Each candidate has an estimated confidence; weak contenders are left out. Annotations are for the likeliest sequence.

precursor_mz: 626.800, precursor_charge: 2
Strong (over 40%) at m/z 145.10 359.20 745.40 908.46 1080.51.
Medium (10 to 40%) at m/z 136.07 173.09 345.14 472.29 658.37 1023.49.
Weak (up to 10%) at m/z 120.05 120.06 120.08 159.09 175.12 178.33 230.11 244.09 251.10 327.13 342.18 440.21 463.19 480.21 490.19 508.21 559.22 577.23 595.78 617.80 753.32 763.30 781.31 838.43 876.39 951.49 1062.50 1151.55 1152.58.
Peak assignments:
* 175.12 = y1
* 359.20 = y3
* 472.29 = y4
* 658.37 = y5
* 745.40 = y6
* 908.46 = y7
* 1023.49 = y8
* 1080.51 = y9
* 1151.55 = y10
* 173.09 = b2
* 230.11 = b3
* 345.14 = b4
* 508.21 = b5
* 781.31 = b7
* 342.18 = y3-NH3
* 1062.50 = y9-H2O
* 327.13 = b4-H2O
* 490.19 = b5-H2O
* 577.23 = b6-H2O
* 763.30 = b7-H2O
* 876.39 = b8-H2O
* 145.10 = a2
* 480.21 = a5
* 753.32 = a7
* 617.80 = p-H2O²⁺
* 244.09 = int. AGD
* 251.10 = int. YS
* 136.07 = immonium Y
* 159.09 = immonium W
Shortlist:
1) TAGDYSWLPSR (prob. 99%)
Modified residues: none; Molecular formula: C56H81N15O18; Matched intensity: 94%; Bond coverage: 9 of 10; Precursor neutral mass: 1251.585 Da; Residues whose order the peaks leave open: P9-S10

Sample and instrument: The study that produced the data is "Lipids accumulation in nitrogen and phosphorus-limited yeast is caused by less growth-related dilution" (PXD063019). Species in the dataset: Yarrowia lipolytica and Rhodotorula toruloides. Sample conditions: strain: IFO0880; material: cells; method: label-free data-dependent acquisition, Orbitrap Fusion Lumos. Digestion enzyme: trypsin. Fragment ions were generated by HCD.